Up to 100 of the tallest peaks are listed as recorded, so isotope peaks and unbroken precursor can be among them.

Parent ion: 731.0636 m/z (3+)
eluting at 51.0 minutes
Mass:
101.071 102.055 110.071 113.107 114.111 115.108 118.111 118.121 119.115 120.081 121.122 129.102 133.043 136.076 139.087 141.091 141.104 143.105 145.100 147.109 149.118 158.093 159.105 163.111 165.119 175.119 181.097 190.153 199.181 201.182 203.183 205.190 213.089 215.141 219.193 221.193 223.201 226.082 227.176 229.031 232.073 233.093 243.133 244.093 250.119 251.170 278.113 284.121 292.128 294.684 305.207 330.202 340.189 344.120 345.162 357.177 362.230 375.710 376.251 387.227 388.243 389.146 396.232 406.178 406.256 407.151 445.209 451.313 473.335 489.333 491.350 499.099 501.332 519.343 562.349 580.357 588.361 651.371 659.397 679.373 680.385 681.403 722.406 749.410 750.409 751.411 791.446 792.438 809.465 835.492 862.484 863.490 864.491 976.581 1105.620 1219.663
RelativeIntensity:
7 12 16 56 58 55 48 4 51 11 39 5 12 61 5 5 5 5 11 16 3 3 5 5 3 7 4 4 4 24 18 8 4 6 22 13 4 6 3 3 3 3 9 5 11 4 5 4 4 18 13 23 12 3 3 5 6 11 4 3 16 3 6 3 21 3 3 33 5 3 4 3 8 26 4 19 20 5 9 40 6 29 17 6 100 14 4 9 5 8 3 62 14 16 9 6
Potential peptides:
1. [iTRAQ8plex]-TIC[Carbamidomethyl]AILENYQTEK[iTRAQ8plex] (prob. 99%)
Molecular formula: C82[13C]14H159N23[15N]2O30S
Theoretical neutral mass: 2190.1816 Da
Precursor mass error: -5.7 ppm
Share of listed intensity explained: 68%
Residues whose order the peaks leave open: none
Annotated peaks: 101.07 (imm Q), 102.06 (imm E), 113.11 (tag reporter), 114.11 (tag reporter), 115.11 (tag reporter), 118.11 (tag reporter), 118.12 (tag reporter), 119.12 (tag reporter), 121.12 (tag reporter), 133.04 (imm C(cam)), 136.08 (imm Y), 199.18 (IL-CO internal), 226.08 (EN-H2O internal), 227.18 (IL internal), 232.07 (C[Carbamidomethyl]A internal), 243.13 (LE internal), 244.09 (EN internal), 250.12 (NY-CO internal), 278.11 (NY internal), 292.13 (YQ internal), 357.18 (LEN internal), 389.15 (ENY-H2O internal), 396.23 (y4-H2O^2+), 406.26 (b1), 407.15 (ENY internal), 451.31 (y1), 491.35 (a2), 501.33 (b2-H2O), 519.34 (b2), 562.35 (y2-H2O), 580.36 (y2), 651.37 (a3), 679.37 (b3), 681.40 (y3), 750.41 (b4), 751.41 (b4 isotope), 791.45 (y4-H2O), 792.44 (y4-NH3), 809.47 (y4), 835.49 (a5), 863.49 (b5), 864.49 (b5 isotope), 976.58 (b6), 1105.62 (b7), 1219.66 (b8)

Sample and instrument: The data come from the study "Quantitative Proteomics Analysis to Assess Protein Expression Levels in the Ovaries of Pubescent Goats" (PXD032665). The sample material stems from Capra hircus. Sample conditions: strain: Anhui white goat; material: ovary; itraq mix: prepubertal and pubertal ovaries. Enzyme used for proteolysis: trypsin. Instrument of acquisition: Q Exactive HF.